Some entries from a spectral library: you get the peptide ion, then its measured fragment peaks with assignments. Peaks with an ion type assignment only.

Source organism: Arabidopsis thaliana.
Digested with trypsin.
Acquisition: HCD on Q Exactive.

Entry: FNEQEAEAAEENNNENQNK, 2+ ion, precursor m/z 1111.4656
240.098=134 "internal EQ-18"
244.094=117 "internal NE"
258.109=144 "internal EQ"
261.155=224 "y2"
262.119=299 "b2"
389.215=142 "y3"
391.162=214 "b3"
503.257=369 "y4"
519.221=195 "b4"
632.302=157 "y5"
648.266=198 "b5"
702.273=251 "b6-17"
719.302=280 "b6"
729.318=143 "y6-17"
746.348=177 "y6"
831.323=185 "b7-17"
848.342=292 "b7"
860.388=168 "y7"
902.359=115 "b8-17"
916.386=104 "y16^2"
919.380=262 "b8"
973.393=116 "b9-17"
974.430=456 "y8"
990.414=282 "b9"
1086.454=114 "y9-17"
1102.451=226 "precursor-18^2"
1102.957=406 "precursor-17^2"
1103.464=947 "y9"
1119.468=154 "b10"
1214.504=98 "y10-18"
1215.481=119 "y10-17"
1232.514=635 "y10"
1303.552=999 "y11"
1357.574=178 "y12-17"
1374.588=932 "y12"
1503.629=523 "y13"
1557.654=97 "y14-17"
1574.671=538 "y14"
1703.720=283 "y15"
P(correct): 99%